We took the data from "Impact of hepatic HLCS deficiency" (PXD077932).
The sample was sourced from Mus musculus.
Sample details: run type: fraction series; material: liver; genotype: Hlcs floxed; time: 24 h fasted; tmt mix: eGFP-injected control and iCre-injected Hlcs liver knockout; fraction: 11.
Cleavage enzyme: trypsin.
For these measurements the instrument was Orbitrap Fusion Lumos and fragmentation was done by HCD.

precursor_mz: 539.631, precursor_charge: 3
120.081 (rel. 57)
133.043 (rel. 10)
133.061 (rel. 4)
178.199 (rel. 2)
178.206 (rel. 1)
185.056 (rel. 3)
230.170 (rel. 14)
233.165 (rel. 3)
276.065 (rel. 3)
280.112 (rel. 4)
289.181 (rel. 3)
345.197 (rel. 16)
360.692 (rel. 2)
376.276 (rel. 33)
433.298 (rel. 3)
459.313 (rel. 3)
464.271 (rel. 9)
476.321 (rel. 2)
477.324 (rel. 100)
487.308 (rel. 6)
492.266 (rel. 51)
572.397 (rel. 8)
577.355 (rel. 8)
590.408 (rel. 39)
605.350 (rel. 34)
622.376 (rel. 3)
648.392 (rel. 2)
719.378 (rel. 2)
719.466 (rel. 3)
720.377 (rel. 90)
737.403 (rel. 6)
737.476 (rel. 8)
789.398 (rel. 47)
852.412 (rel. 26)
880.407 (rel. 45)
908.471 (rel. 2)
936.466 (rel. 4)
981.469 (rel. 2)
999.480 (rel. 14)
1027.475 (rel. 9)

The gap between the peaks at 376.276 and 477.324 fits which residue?
The spacing comes out at 101.048. That corresponds to threonine (T), residue mass 101.048.

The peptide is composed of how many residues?
9 residues long.

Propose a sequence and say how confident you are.
[TMT6plex]-DFIDC[Carbamidomethyl]FLTK[TMT6plex]
Confidence: very high, 99%

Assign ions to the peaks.
120.081 = imm. F, 133.043 = imm. C(cam), 230.170 = intact tag, 276.065 = internal-DC[Carbamidomethyl], 345.197 = b1, 376.276 = y1, 459.313 = y2-H2O, 464.271 = a2, 477.324 = y2, 492.266 = b2, 572.397 = y3-H2O, 577.355 = a3, 590.408 = y3, 605.350 = b3, 719.466 = y4-H2O, 720.377 = b4, 737.476 = y4, 852.412 = a5, 880.407 = b5, 999.480 = a6, 1027.475 = b6

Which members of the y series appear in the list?
y1, y2, y3 and y4.

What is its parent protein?
Cytochrome P450 2F2 (Cyp2f2, P33267), residues 263 to 271.

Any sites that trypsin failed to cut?
It has none.